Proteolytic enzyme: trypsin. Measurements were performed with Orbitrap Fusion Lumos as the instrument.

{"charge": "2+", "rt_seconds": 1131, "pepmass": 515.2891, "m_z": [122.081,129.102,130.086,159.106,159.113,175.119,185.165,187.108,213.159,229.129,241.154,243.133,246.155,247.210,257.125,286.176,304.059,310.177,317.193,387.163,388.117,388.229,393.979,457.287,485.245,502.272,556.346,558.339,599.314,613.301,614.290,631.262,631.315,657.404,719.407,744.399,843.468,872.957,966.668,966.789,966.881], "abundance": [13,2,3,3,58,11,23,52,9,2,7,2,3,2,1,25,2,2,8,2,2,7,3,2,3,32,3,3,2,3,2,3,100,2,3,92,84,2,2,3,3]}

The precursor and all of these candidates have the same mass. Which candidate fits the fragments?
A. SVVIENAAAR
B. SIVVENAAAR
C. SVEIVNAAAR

Option A. Counting the matched b and y ions gives 10 for A, 6 for B and 7 for C.

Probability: 99%
Labelled peaks:
a2 159.113
y1 175.119
internal VI-CO 185.165
b2 187.108
internal VI 213.159
y2-NH3 229.129
internal IE 243.133
y2 246.155
internal NAA 257.125
b3 286.176
y3 317.193
y4 388.229
y5-NH3 485.245
y5 502.272
y6-H2O 613.301
y6-NH3 614.290
y6 631.315
y7 744.399
y8 843.468